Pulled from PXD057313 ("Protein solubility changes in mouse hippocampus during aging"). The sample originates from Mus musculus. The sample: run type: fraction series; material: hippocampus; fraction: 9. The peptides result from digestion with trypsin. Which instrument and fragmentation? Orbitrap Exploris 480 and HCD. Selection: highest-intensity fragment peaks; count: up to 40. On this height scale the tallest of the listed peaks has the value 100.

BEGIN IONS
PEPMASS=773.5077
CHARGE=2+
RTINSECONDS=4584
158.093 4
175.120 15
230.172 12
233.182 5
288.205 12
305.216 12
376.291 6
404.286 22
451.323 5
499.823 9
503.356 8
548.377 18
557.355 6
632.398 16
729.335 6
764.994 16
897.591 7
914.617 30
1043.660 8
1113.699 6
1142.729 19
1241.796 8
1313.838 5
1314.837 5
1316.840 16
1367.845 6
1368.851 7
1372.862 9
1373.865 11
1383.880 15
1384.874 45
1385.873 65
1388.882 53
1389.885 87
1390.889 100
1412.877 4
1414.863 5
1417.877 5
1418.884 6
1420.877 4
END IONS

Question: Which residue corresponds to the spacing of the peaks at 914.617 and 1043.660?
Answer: It works out to 129.043, which fits glutamate (E) (residue mass 129.043).

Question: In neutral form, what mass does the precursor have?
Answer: That works out to 1545.001 Da: (m/z − 1.00728) × 2.

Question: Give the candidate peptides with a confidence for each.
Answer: [+304.2071]-VVEPIRPK[+304.2071]
Reliability: 0.95

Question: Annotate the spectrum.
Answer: {"cleaved tag": 305.216, "a1+": 376.291, "b1+": 404.286, "y1+": 451.323, "b6++": 499.823, "b2+": 503.356, "y2+": 548.377, "b3+": 632.398, "precursor-NH3++": 764.994, "y5-NH3+": 897.591, "y5+": 914.617, "y6+": 1043.660, "y7+": 1142.729}